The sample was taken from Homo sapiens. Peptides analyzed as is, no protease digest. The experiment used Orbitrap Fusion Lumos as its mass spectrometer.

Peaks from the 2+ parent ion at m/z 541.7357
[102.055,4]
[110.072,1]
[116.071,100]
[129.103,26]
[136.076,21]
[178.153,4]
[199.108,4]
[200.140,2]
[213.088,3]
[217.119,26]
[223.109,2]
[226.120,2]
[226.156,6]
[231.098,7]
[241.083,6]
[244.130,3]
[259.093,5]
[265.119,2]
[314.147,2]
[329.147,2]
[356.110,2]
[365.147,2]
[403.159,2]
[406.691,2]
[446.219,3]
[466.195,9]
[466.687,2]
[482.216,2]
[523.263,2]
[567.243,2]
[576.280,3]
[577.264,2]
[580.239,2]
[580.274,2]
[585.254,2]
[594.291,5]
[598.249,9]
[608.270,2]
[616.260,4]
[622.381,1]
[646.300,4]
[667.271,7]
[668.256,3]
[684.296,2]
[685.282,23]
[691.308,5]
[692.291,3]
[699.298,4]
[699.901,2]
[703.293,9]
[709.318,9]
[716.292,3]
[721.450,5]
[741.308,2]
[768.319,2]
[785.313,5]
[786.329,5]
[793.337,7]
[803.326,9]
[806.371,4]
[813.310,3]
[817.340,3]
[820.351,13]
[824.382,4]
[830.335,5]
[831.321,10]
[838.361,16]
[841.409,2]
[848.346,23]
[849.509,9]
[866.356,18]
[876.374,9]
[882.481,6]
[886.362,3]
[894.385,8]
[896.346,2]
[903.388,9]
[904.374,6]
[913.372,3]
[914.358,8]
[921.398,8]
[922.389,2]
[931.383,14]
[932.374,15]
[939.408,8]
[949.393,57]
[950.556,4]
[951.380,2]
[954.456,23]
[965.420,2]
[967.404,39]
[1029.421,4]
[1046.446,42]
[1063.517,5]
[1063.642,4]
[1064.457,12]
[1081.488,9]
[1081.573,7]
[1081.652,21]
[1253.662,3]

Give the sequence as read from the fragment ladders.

Precursor m/z = 541.7357, charge = 2+, neutral mass = 1081.457 Da.

y fragments, read from the C-terminus, starting with one water and one proton (19.018):
y1 116.071: +97.053 = P
y2 217.119: +101.048 = T
y? 824.382: +607.263 = a gap, left open
MH+ - last y ion: 258.08 = maybe E + E

b ions: N-terminus first, starting mass one proton (1.007):
b2 259.093: +258.086 = maybe E + E
b? 616.260: +357.167 = a gap, left open
b? 703.293: +87.033 = S
b? 866.356: +163.063 = Y
b? 967.404: +101.048 = T
Step from the last b ion to MH+ less water: 97.05 = P

Partial sequence: [gap 258.086][gap 357.167]SYTP.

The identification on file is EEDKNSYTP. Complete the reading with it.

258.086 = EE (calculated 258.085)
357.167 = DKN (calculated 357.165)
Its calculated mass is 1081.456 Da, and the precursor gives 1081.457.

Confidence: 98%
Peak labels: 102.055 a1 | 116.071 y1 | 136.076 Y immonium | 199.108 y2-H2O | 217.119 y2 | 231.098 a2 | 241.083 b2-H2O | 244.130 internal-DK | 259.093 b2 | 265.119 internal-YT | 356.110 b3-H2O | 365.147 internal-NSY | 466.195 internal-NSYT | 598.249 b5-H2O | 616.260 b5 | 685.282 b6-H2O | 703.293 b6 | 806.371 y7-H2O | 824.382 y7 | 838.361 a7 | 848.346 b7-H2O | 866.356 b7 | 939.408 a8 | 949.393 b8-H2O | 967.404 b8